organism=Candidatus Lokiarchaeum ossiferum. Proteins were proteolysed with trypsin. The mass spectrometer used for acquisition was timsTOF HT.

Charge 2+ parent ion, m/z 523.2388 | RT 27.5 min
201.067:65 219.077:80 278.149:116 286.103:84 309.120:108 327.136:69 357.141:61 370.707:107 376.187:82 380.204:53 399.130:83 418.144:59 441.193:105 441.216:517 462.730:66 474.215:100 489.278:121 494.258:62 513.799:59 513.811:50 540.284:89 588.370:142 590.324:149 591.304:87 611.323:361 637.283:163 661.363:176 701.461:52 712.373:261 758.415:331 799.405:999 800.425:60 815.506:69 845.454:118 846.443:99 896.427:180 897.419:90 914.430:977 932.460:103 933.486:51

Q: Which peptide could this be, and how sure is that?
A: MDSTAVYMK [99%]

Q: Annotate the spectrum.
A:
mz,ion
799.405,y7
914.430,y8
441.216,y3
611.323,y5
712.373,y6
896.427,y8-H2O
278.149,y2
540.284,y4
219.077,a2
Likely also present: LSSPATLNSR [z=2] - y4 489.278, y5 590.324, y6 661.363, y7 758.415, y8 845.454